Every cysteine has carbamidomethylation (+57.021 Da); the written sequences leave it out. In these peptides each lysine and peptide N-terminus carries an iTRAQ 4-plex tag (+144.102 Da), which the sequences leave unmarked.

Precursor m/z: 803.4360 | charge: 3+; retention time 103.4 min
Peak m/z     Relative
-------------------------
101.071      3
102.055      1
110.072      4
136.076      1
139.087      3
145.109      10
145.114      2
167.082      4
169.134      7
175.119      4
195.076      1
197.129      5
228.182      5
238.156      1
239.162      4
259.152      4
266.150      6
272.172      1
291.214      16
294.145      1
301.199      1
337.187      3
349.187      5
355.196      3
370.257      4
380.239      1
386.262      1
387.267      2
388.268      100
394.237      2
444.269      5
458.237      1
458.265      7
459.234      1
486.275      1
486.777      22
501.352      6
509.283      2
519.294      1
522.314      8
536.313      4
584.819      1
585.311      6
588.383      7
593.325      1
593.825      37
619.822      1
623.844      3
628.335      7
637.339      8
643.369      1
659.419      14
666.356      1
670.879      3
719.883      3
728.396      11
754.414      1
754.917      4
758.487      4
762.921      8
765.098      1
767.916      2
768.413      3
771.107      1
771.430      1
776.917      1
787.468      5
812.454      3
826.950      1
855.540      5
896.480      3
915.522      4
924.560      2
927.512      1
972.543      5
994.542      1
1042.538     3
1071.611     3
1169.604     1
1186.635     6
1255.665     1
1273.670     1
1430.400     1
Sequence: NQKQQGVDSLS(+79.97)PVASLPK (confidence 98%)
Modifications: phosphorylation on S11; Molecular formula: C93[13C]9H175N27[15N]3O34P; Explained intensity: 69%; Backbone bonds with an ion: 13 of 17; Precursor neutral mass: 2407.286 Da
Fragment ions:
immonium Q 101.071
tag ion 145.109
PV-CO internal 169.134
PV internal 197.129
b1 259.152
y1 291.214
PVAS internal 355.196
y2-H2O 370.257
y2 388.268
b4 2+ 394.237
b5 2+ 458.265
b6 2+ 486.777
y3 501.352
b7 2+ 536.313
b8-H2O 2+ 584.819
b8-NH3 2+ 585.311
y4 588.383
b8 2+ 593.825
b9-H2O 2+ 628.335
b9 2+ 637.339
b11-H3PO4 2+ 728.396
y6 758.487
b12-H3PO4 2+ 776.917
b4 787.468
y7 855.540
b5 915.522
y8-H3PO4 924.560
b6 972.543
b7 1071.611
b8-NH3 1169.604
b8 1186.635
b9-H2O 1255.665
b9 1273.670

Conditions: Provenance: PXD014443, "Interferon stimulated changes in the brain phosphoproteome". The sample derives from Mus musculus. Conditions of this sample: material: primary astrocytes; extract: singly phosphorylated peptides; fraction: 2. Enzyme used for proteolysis: trypsin. Measured on Q Exactive.